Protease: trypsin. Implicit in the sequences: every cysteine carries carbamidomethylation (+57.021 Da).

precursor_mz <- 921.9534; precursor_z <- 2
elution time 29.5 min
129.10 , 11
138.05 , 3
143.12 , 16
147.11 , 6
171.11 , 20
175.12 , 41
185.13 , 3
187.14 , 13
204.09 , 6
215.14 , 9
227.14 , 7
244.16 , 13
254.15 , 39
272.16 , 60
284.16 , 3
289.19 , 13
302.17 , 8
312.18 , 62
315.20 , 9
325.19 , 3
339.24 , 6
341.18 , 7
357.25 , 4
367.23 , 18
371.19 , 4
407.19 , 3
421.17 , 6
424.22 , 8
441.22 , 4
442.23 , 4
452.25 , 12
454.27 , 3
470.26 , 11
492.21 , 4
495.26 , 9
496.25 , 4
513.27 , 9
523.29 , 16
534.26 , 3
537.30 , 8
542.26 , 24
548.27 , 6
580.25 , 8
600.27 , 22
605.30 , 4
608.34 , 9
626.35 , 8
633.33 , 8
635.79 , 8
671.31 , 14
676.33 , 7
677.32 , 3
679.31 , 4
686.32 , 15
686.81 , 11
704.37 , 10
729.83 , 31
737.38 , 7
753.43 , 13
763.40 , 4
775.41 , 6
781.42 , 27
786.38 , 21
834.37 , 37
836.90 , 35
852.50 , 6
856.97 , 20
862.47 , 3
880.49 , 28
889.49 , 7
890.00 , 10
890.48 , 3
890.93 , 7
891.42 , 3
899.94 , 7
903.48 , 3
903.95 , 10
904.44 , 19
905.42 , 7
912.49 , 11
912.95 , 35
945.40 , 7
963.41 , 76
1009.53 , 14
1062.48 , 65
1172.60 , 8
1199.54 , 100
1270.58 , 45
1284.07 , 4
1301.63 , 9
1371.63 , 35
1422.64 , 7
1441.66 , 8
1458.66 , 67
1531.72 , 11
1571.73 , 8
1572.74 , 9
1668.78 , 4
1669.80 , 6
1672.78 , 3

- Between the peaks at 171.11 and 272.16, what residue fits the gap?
  Observed 101.05, residue mass 101.05, matched to threonine (T).

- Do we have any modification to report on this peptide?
  The answer is no.

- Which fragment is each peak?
  y9: 1199.54
y7: 963.41
y12: 1458.66
y8: 1062.48
y2: 312.18
b3: 272.16
y10: 1270.58
y1: 175.12
b3-H2O: 254.15
y6: 834.37
y11: 1371.63
precursor-H2O²⁺: 912.95
y14²⁺: 836.90
y12²⁺: 729.83
b9: 880.49
b8: 781.42
y4: 542.26
y9²⁺: 600.27
y13²⁺: 786.38
b2: 171.11
b4-H2O: 367.23
a2: 143.12
y11²⁺: 686.32
b10: 1009.53
y5: 671.31
a8: 753.43
int IT-CO: 187.14
a3: 244.16
b14: 1531.72
b12: 1301.63
int IT: 215.14
y10²⁺: 635.79
int TIS: 302.17
y13: 1571.73
b7-H2O: 626.35
b11: 1172.60
y7-H2O: 945.40
b15: 1668.78
b8-H2O: 763.40
y3: 441.22
y14: 1672.78
int TIS-H2O: 284.16
b5-H2O: 454.27
b9-H2O: 862.47

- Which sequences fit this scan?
  1. GITISTAHVEYETEHR [99%]